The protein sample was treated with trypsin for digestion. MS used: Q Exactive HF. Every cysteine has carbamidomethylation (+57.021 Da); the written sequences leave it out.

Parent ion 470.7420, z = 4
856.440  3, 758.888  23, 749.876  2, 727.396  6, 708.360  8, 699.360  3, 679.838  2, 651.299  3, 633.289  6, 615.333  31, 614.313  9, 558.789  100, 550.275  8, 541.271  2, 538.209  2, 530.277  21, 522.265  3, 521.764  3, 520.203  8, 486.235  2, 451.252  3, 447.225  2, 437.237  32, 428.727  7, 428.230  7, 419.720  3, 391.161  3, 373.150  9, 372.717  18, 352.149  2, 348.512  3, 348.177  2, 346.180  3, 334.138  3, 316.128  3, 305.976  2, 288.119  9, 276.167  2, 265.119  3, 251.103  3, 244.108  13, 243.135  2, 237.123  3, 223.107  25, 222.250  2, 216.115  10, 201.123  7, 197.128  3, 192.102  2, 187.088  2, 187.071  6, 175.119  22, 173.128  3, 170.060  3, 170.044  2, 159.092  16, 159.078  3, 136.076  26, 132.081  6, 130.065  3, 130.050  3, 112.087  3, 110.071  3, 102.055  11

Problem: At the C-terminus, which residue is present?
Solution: Arginine, i.e. R.

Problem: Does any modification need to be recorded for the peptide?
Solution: No modifications to list.

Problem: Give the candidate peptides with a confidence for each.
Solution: ISYTGELGWELYHRR
Certainty: high, 99%

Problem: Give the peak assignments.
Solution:
- immonium E, 102.055
- immonium H, 110.071
- immonium R-17, 112.087
- immonium Y, 136.076
- int(TG), 159.078
- immonium W, 159.092
- a2, 173.128
- y1, 175.119
- int(GE), 187.071
- b2, 201.123
- int(GW-28), 216.115
- int(SY-28), 223.107
- int(YT-28), 237.123
- int(EL), 243.135
- int(GW), 244.108
- int(SY), 251.103
- int(YT), 265.119
- int(TGE), 288.119
- int(WE), 316.128
- int(SYT-18), 334.138
- b3-18, 346.180
- int(SYT), 352.149
- y5(2+), 372.717
- int(GWE), 373.150
- y6-18(2+), 428.230
- y6-17(2+), 428.727
- y6(2+), 437.237
- b4-18, 447.225
- y3-17, 451.252
- int(ELGW), 486.235
- y7-17(2+), 521.764
- y7-17(2+) 13C, 522.265
- y7(2+), 530.277
- y8-17(2+), 550.275
- y8(2+), 558.789
- y4-17, 614.313
- y9(2+), 615.333
- b6-18, 633.289
- b6, 651.299
- y11-18(2+), 699.360
- y11(2+), 708.360
- y5-17, 727.396
- y12-18(2+), 749.876
- y12(2+), 758.888
- y6-17, 856.440

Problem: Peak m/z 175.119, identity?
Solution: m/z 175.119 is identified as y1, representing the last residue (R), charge 1+.